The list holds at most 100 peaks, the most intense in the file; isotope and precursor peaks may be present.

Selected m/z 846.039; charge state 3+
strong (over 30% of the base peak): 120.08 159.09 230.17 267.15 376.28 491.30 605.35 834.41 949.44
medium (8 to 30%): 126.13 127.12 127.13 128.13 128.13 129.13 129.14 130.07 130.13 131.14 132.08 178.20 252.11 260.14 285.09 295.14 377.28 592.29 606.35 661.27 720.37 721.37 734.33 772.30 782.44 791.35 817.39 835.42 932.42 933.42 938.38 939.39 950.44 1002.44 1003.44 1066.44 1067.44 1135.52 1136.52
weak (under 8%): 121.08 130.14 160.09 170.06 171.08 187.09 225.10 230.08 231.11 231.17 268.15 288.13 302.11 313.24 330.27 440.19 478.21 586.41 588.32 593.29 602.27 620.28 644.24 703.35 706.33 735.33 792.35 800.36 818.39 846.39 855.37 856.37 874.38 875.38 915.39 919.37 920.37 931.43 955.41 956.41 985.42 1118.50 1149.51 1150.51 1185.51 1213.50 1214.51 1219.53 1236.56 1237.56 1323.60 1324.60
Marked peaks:
| m/z | ion |
|---|---|
| 120.08 | imm. F |
| 376.28 | y1 |
| 230.17 | intact tag |
| 159.09 | imm. W |
| 605.35 | y3 |
| 949.44 | y6 |
| 267.15 | a2 |
| 834.41 | y5 |
| 491.30 | y2 |
| 720.37 | y4 |
| 127.12 | tag reporter |
| 950.44 | y6 M+1 |
| 126.13 | tag reporter |
| 127.13 | tag reporter |
| 835.42 | y5 M+1 |
| 131.14 | tag reporter |
| 932.42 | y6-17 |
| 938.38 | b8 |
| 129.13 | tag reporter |
| 129.14 | tag reporter |
| 128.13 | tag reporter |
| 1135.52 | y7 |
| 1066.44 | b9 |
| 1002.44 | b9-64 |
| 377.28 | y1 M+1 |
| 128.13 | tag reporter |
| 817.39 | y5-17 |
| 606.35 | y3 M+1 |
| 1067.44 | b9 M+1 |
| 295.14 | b2 |
| 734.33 | b6 |
| 939.39 | b8 M+1 |
| 1136.52 | y7 M+1 |
| 1003.44 | b9-64 M+1 |
| 260.14 | TW-28 internal |
| 791.35 | b7 |
| 130.13 | tag reporter |
| 592.29 | a5 |
| 933.42 | y6-17 M+1 |
| 721.37 | y4 M+1 |
| 252.11 | HN internal |
| 130.14 | tag reporter |
| 588.32 | y3-17 |
| 920.37 | b8-18 |
| 874.38 | b8-64 |
| 875.38 | b8-64 M+1 |
| 160.09 | imm. W M+1 |
| 1237.56 | y8 M+1 |
| 792.35 | b7 M+1 |
| 931.43 | y6-18 |
| 1236.56 | y8 |
| 302.11 | WD internal |
| 620.28 | b5 |
| 268.15 | a2 M+1 |
| 440.19 | TSHN internal |
| 602.27 | b5-18 |
| 1118.50 | y7-17 |
| 1219.53 | y8-17 |
| 1149.51 | b10-64 |
| 735.33 | b6 M+1 |
| 121.08 | imm. F M+1 |
| 1323.60 | y9 |
| 818.39 | y5-17 M+1 |
| 1324.60 | y9 M+1 |
| 288.13 | TW internal |
| 1150.51 | b10-64 M+1 |
| 1213.50 | b10 |
| 230.08 | DN internal |
| 231.17 | intact tag M+1 |
| 1214.51 | b10 M+1 |
| 703.35 | y4-17 |
| 706.33 | a6 |
| 225.10 | SH internal |
| 593.29 | a5 M+1 |
| 1185.51 | a10 |
Assignment: FFTSHNGM(+15.99)QFSTWDNDNDK(+229.16)
Confidence in the match: almost certain
Formula: C108[13C]4H155N28[15N]O37S | Calculated mass: 2535.0964 Da | Backbone bonds with an ion: 15 of 18 | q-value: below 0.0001 | Protein match: Fibrinogen gamma chain (Fgg, Q8VCM7) | Organism: Mus musculus | Measured neutral mass: 2535.095 Da | Order not shown by the fragments: T3-H5

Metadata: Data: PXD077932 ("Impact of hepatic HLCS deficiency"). Organism(s): Mus musculus. Sample details: run type: fraction series; material: liver; genotype: Hlcs floxed; time: 24 h fasted; tmt mix: eGFP-injected control and iCre-injected Hlcs liver knockout; fraction: 14. The proteins had been digested by trypsin. Note that the data were acquired on Orbitrap Fusion Lumos with HCD fragmentation.